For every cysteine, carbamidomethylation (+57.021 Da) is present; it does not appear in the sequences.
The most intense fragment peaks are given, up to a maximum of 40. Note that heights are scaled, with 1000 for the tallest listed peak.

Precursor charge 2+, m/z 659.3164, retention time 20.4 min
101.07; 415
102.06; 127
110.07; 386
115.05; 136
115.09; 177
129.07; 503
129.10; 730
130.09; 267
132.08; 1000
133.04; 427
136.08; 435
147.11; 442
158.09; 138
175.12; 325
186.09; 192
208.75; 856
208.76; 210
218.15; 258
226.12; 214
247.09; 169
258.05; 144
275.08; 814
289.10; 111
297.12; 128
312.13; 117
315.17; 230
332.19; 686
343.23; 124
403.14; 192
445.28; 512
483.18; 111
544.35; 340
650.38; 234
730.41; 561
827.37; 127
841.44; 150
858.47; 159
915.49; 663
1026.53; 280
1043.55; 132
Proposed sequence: NCQGQGEVINAK
Conf.: very strong, 99%
PTMs: only the fixed ones | Chemical formula: C52H88N18O20S | Precursor mass error: +3.0 ppm | Matched intensity: 62% | Bonds covered: 9 of 11 | Neutral mass: 1316.618 Da | Residues the ladder does not order: N1-C2, G6-E7
Annotated peaks:
101.07; 415 "imm. Q"
102.06; 127 "imm. E"
110.07; 386 "unassigned"
115.05; 136 "unassigned"
115.09; 177 "unassigned"
129.07; 503 "unassigned"
129.10; 730 "y1-18"
130.09; 267 "y1-17"
132.08; 1000 "unassigned"
133.04; 427 "imm. C(cam)"
136.08; 435 "unassigned"
147.11; 442 "y1"
158.09; 138 "QG-28 internal"
175.12; 325 "unassigned"
186.09; 192 "QG internal"
208.75; 856 "unassigned"
208.76; 210 "unassigned"
218.15; 258 "y2"
226.12; 214 "unassigned"
247.09; 169 "a2"
258.05; 144 "b2-17"
275.08; 814 "b2"
289.10; 111 "CQ internal"
297.12; 128 "unassigned"
312.13; 117 "unassigned"
315.17; 230 "y3-17"
332.19; 686 "y3"
343.23; 124 "unassigned"
403.14; 192 "b3"
445.28; 512 "y4"
483.18; 111 "unassigned"
544.35; 340 "y5"
650.38; 234 "unassigned"
730.41; 561 "y7"
827.37; 127 "unassigned"
841.44; 150 "y8-17"
858.47; 159 "y8"
915.49; 663 "y9"
1026.53; 280 "y10-17"
1043.55; 132 "y10"

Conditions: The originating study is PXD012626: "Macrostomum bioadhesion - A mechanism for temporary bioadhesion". The biological material was derived from Macrostomum lignano. The study identifies the proteins behind temporary adhesion in the flatworm Macrostomum lignano. Adhesive footprints from intact and tail-amputated worms, deglycosylated tail tissue, and lectin PNA pull-downs with blocked-lectin controls were analysed by LC-MS/MS after digestion with different proteases. Sample conditions: strain: DV1; material: tail tissue; extract: deglycosylated. Digestion protease: trypsin. Instrument: Q Exactive, HCD.